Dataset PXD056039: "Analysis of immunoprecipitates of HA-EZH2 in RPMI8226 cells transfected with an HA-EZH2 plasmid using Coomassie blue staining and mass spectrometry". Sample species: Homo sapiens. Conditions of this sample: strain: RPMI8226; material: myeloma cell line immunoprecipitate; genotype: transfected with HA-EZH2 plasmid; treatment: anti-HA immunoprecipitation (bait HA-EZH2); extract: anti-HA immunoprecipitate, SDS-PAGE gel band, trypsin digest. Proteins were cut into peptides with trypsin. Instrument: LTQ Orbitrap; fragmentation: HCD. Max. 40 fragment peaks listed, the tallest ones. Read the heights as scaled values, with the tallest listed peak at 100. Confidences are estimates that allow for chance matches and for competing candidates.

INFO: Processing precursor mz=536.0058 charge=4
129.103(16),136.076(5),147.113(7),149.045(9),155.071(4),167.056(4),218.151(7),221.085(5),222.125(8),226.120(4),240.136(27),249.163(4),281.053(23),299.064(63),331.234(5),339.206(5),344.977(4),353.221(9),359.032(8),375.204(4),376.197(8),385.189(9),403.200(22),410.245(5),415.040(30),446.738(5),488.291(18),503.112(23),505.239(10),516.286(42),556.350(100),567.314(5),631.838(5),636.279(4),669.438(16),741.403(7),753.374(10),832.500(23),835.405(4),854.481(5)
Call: DRLEGAIHLQEQDMENSR
Confidence in the match: 90%
Calculated mass: 2139.9967 Da; Mass error: -1.2 ppm; Matched intensity: 8%; Protein: HAUS augmin-like complex subunit 4 (HAUS4, Q9H6D7); Position in protein: 304-321; Species: Homo sapiens; Stretches of unproven order: D1-H8, L9-Q10, Q12-D13, N16-R18
Annotation:
y3	376.197
b8^2+	446.738
y4	505.239
b10^2+	567.314
b11^2+	631.838
y5	636.279
b13^2+	753.374